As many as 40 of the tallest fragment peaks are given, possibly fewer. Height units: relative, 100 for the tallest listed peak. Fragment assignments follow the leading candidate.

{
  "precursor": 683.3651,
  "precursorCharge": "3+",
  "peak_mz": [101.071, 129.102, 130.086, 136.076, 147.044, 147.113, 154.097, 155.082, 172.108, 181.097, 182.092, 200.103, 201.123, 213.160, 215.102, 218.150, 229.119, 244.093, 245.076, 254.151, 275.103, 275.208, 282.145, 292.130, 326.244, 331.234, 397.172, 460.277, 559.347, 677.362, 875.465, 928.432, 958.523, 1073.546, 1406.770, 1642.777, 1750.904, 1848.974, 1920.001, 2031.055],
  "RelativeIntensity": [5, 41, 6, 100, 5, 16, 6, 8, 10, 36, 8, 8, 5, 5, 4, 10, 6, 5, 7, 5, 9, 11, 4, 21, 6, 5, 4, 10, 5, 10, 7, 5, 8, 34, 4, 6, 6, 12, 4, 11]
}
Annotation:
m/z 147.113: y1
m/z 275.208: y2
m/z 1406.770: y12
m/z 875.465: y15++
m/z 1848.974: y16
m/z 1920.001: y17
m/z 200.103: b2
m/z 129.102: y1-H2O
m/z 130.086: y1-NH3
m/z 182.092: b2-H2O
m/z 282.145: b3-NH3
m/z 397.172: b4-NH3
m/z 1642.777: b15-H2O
m/z 101.071: a1
m/z 172.108: a2
m/z 677.362: precursor-H2O+++
m/z 201.123: int. EV-CO
m/z 213.160: int. VL
m/z 215.102: int. VD
m/z 229.119: int. EV
m/z 244.093: int. DQ
m/z 245.076: int. DE
m/z 292.130: int. QY
m/z 136.076: imm(Y)
Proposed peptide: QAVDEVLRNDQYTAGIKK (probable, 90%)
Modifications: none
Chemical formula: C88H146N26O30
Precursor mass error: +1.8 ppm
Matched intensity: 65%
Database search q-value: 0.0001
Protein match: Uncharacterized UDP-glucosyltransferase YdhE (ydhE, O05496)
Location: 351-368
Precursor neutral mass: 2047.073 Da
Order not fixed by the main ion series: D4-V6, L7-I16

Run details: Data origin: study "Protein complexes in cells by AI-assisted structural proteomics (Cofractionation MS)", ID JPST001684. The sample analysed here came from Bacillus subtilis subsp. subtilis str. 168. The sample: strain: 168. Digestion of the proteins employed trypsin. These spectra were measured on Q Exactive.